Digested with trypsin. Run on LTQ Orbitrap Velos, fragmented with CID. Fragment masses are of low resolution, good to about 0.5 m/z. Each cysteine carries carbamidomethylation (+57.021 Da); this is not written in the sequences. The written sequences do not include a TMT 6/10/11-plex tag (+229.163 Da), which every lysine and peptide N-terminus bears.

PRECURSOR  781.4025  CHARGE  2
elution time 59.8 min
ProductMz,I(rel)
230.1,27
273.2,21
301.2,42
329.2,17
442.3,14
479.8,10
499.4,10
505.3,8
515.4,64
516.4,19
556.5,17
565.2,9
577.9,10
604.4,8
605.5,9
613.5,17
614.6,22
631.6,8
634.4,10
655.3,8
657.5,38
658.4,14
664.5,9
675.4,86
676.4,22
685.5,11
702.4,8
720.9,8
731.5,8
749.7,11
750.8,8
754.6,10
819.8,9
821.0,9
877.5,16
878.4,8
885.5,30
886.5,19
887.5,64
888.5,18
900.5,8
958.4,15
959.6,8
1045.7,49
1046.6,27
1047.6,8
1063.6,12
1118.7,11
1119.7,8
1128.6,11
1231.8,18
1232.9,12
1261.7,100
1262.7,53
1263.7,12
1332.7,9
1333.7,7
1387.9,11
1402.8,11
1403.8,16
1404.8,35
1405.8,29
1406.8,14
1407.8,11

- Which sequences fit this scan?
  APTWSDAVAAMGR (almost certain, 99%)

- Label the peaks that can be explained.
  505.3 y5, 604.4 y6, 675.4 y7, 877.5 y9, 1063.6 y10, 1261.7 y12, 631.6 y12 2+, 301.2 b1, 499.4 b3, 685.5 b4, 887.5 b6, 958.4 b7, 1128.6 b9, 273.2 a1, 657.5 a4, 676.4 y7 iso1, 878.4 y9 iso1, 888.5 b6 iso1, 959.6 b7 iso1, 1262.7 y12 iso1

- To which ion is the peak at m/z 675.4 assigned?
  For m/z 675.4, the assignment is y7: the last 7 residues (AVAAMGR), charge 1+.

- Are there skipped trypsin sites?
  No.

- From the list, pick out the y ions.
  y5, y6, y7, y9, y10 and y12.

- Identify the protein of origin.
  Uncharacterized protein (PCAL00307_LOCUS4253, A0A7S3ZNU8), residues 311 to 323 (other genes whose proteins hold it: 1).